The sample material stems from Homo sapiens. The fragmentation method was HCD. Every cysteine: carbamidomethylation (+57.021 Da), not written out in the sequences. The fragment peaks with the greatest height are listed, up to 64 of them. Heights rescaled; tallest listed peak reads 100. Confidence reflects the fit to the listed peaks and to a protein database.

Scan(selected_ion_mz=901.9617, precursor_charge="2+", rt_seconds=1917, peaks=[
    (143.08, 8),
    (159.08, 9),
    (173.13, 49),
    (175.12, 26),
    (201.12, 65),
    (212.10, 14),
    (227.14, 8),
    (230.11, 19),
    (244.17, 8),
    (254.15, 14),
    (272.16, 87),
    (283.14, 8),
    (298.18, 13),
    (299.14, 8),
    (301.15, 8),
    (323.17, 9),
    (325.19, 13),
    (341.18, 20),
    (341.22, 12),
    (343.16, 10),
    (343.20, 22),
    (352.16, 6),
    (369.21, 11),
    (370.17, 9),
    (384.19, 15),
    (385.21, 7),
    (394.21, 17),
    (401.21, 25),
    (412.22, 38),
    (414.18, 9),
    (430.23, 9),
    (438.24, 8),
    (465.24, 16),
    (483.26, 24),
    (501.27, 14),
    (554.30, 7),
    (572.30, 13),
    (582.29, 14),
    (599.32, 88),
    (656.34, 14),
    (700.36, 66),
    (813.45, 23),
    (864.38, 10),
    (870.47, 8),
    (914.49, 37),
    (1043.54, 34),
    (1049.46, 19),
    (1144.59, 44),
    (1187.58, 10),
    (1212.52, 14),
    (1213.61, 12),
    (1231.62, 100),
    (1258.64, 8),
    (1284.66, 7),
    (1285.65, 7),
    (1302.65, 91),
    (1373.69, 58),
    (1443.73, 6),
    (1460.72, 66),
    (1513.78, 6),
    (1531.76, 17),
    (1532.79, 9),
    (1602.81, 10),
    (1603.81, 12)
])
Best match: SLAASAASTETLTPTPER
Match confidence: 99%
Close rivals: -
Molecular formula: C75H127N21O30
Calculated mass: 1801.9058 Da
From protein: Proline-serine-threonine phosphatase-interacting protein 1 (PSTPIP1, O43586)
Protein positions: 323-340
Taxon: Homo sapiens
Observed mass: 1801.909 Da
Peaks accounted for: AA internal 143.08, AS internal 159.08, a2 173.13, y1 175.12, b2 201.12, AAS-H2O internal 212.10, AAS internal 230.11, a3 244.17, b3-H2O 254.15, b3 272.16, AASA internal 301.15, b4-H2O 325.19, b4 343.20, y3-NH3 384.19, y3 401.21, b5-H2O 412.22, b5 430.23, b6-H2O 483.26, b6 501.27, b7-H2O 554.30, b7 572.30, y5-NH3 582.29, y5 599.32, y6 700.36, y7 813.45, y8 914.49, y9 1043.54, y10 1144.59, y11-H2O 1213.61, y11 1231.62, y12 1302.65, y13 1373.69, y14 1460.72, y15 1531.76, y16 1602.81, y16 13C 1603.81